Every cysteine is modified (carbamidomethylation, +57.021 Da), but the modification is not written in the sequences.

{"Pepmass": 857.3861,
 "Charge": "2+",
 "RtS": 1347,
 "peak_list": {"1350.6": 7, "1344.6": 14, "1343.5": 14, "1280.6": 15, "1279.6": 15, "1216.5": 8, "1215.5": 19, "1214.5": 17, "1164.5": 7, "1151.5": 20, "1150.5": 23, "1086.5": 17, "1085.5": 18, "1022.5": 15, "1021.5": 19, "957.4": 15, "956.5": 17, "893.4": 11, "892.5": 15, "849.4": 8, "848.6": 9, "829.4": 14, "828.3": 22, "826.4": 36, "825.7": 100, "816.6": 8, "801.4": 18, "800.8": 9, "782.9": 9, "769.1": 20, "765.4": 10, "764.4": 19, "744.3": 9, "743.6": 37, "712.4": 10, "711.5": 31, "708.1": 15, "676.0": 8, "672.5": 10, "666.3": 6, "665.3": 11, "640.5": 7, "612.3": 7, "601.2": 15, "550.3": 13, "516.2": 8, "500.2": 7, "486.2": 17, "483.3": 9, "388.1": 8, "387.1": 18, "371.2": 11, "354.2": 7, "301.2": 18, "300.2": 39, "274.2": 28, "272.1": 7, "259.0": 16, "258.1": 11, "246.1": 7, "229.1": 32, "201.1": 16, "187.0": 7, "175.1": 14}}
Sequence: IDAAEEEKYDM(ox)EVR
Confidence in the match: 0.99
Error: +0.8 ppm | Bonds covered: 12 of 13 | Protein: Troponin I, fast skeletal muscle (TNNI2, P48788) | Species: Homo sapiens | Observed mass: 1712.758 Da
Peak labels:
b3	300.2
y12^2	743.6
b2	229.1
y2	274.2
y6	828.3
a9	1021.5
y8	1085.5
y9	1214.5
y7	956.5
a2	201.1
a6	601.2
y10	1343.5
y10+i	1344.6
y6+i	829.4
y1	175.1
y4	550.3
b4	371.2
y5	665.3
y10^2	672.5
parent-18^2	848.6
y13^2	800.8
b5	500.2
b6-17	612.3
b10	1164.5
b4-17	354.2
a3	272.1
y5+i	666.3

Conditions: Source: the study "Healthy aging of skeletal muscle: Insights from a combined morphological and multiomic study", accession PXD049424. Material from Homo sapiens was analysed. Experimental condition: material: skeletal muscle biopsy; clinical group: healthy (no neuromuscular disorder); extract: whole tissue protein lysate, tryptic digest. The proteins were cleaved with trypsin. MS2 spectra: HCD, acquired on Orbitrap Fusion Lumos. Fragment masses are of low resolution, good to about 0.5 m/z.